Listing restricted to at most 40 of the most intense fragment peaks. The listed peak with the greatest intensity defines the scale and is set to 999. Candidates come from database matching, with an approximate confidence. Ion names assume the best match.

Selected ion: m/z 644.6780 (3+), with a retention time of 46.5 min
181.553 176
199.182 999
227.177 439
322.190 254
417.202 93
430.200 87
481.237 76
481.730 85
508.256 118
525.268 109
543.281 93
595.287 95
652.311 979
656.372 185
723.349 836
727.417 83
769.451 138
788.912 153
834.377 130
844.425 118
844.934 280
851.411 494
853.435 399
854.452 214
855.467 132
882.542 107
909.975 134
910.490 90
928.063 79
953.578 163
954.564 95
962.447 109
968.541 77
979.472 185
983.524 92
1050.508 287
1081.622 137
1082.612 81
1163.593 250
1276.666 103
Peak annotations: 199.182 [a(2)], 652.311 [y(6)], 723.349 [y(7)], 851.411 [y(8)], 227.177 [b(2)], 853.435 [y(16) 2+], 1050.508 [y(10)], 844.934 [y(16)-NH3 2+], 322.190 [y(2)], 1163.593 [y(11)], 656.372 [b(6)], 979.472 [y(9)], 953.578 [b(9)], 788.912 [y(15) 2+], 769.451 [b(7)], 1081.622 [b(10)], 909.975 [y(17) 2+], 834.377 [y(8)-NH3], 508.256 [y(4)], 844.425 [y(16)-H2O 2+], 962.447 [y(9)-NH3], 882.542 [b(8)], 1276.666 [y(12)], 595.287 [y(5)], 417.202 [y(8)-H2O 2+], 430.200 [int. EGDK], 481.730 [y(9)-NH3 2+], 481.237 [y(9)-H2O 2+]
Peptide call: LLEGDKLLAQQAGSGEFR
Certainty: high, 99%
Modifications: none
Precursor mass error: +0.5 ppm
Explained intensity: 85%
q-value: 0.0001
Residues the ladder does not order: G4-K6, G15-E16, F17-R18

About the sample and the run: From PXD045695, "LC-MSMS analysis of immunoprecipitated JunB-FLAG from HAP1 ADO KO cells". Source organism: Homo sapiens. The sample: strain: HAP1; material: cells; genotype: ADO knockout, transfected with JUNB-FLAG plasmid; health: chronic myelogenous leukemia derived cell line; treatment: non-targeting control siRNA; dose: 25 nM siRNA; medium: IMDM; extract: JUNB-FLAG immunoprecipitation (Flag-Trap), Arg-C digest. Data were collected with HCD fragmentation on Orbitrap Eclipse.